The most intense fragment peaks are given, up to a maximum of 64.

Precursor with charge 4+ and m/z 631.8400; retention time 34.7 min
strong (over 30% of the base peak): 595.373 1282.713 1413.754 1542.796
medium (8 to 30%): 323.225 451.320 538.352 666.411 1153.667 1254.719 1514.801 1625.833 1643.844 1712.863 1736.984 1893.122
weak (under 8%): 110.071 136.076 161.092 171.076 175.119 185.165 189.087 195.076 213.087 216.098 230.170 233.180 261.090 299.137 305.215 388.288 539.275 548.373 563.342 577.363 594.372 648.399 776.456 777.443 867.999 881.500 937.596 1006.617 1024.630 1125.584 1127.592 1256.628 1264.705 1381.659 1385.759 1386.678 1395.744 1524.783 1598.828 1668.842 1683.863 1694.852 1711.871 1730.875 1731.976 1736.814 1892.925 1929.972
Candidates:
1. (+304.21)-K(+304.21)AESEEMETSQAGSK(+304.21) (confidence 0.99)
Elemental formula: C87[13C]21H181N21[15N]6O38S; Monoisotopic mass: 2523.3308 Da; Bond coverage: 12 of 14; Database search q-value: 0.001; Species: Rattus norvegicus; Measured neutral mass: 2523.331 Da
Matched peaks:
* 161.092 = int. TS-CO
* 171.076 = int. TS-H2O
* 189.087 = int. TS
* 216.098 = int. SQ
* 261.090 = int. EM
* 305.215 = intact tag
* 451.320 = y1+
* 538.352 = y2+
* 577.363 = y3-H2O+
* 595.373 = y3+
* 648.399 = y4-H2O+
* 666.411 = y4+
* 776.456 = y5-H2O+
* 777.443 = y5-NH3+
* 881.500 = y6+
* 937.596 = b3+
* 1006.617 = b4-H2O+
* 1024.630 = b4+
* 1153.667 = b5+
* 1254.719 = a6+
* 1264.705 = b6-H2O+
* 1282.713 = b6+
* 1385.759 = a7+
* 1395.744 = b7-H2O+
* 1413.754 = b7+
* 1514.801 = a8+
* 1524.783 = b8-H2O+
* 1542.796 = b8+
* 1625.833 = b9-H2O+
* 1643.844 = b9+
* 1712.863 = b10-H2O+
* 1730.875 = b10+
* 1929.972 = b12+

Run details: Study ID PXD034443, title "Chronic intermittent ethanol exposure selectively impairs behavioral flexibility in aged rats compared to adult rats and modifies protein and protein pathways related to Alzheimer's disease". Sample: Rattus norvegicus. Enzymatic digestion was performed using trypsin. Instrument for these spectra: Q Exactive HF.